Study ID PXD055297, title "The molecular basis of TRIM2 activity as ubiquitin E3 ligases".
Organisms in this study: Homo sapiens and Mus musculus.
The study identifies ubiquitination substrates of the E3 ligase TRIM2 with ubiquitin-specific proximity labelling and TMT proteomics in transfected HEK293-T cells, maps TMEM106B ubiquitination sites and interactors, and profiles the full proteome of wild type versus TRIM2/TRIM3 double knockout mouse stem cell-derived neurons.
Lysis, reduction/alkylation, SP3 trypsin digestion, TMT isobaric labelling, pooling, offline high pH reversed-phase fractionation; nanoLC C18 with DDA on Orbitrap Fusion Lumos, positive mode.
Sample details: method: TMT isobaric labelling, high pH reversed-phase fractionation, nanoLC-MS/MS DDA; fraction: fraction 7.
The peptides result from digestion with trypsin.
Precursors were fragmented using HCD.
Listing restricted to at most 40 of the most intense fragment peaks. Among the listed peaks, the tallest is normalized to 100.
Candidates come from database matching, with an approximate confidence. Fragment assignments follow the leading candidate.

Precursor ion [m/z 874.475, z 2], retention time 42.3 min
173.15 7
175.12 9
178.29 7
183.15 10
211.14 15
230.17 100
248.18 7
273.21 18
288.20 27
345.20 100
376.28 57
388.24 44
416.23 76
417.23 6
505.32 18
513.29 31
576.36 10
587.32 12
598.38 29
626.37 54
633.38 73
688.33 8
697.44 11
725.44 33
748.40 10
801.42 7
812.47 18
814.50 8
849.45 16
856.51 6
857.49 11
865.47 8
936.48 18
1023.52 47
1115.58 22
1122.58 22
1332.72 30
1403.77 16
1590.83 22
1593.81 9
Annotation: 376.28 is y(1) +K(+229.16) | 505.32 is y(2) +E | 576.36 is y(3) +A | 633.38 is y(4) +G | 748.40 is y(5) +D | 849.45 is y(6) +T | 936.48 is y(7) +S | 1023.52 is y(8) +S | 1122.58 is y(9) +V | 1332.72 is y(11) +PI | 1403.77 is y(12) +A | 345.20 is b(1) +(+229.16)-D | 416.23 is b(2) +A | 513.29 is b(3) +P | 626.37 is b(4) +I | 725.44 is b(5) +V | 812.47 is b(6) +S | 1115.58 is b(9) +STD | 388.24 is a(2) | 598.38 is a(4) | 697.44 is a(5) | 865.47 is precursor-18^2 | 183.15 is internal-PI-28 | 211.14 is internal-PI | 230.17 is cleaved tag
Likeliest peptide: (+229.16)-DAPIVSSTDGAEK(+229.16) (99%)
Matched intensity: 84%
Bonds covered: 12 of 12
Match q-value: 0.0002
Source protein: Solute carrier family 25 member 33 (Slc25a33, Q3TZX3)
Location: 216-228
Species: Mus musculus
Residues whose order the peaks leave open: none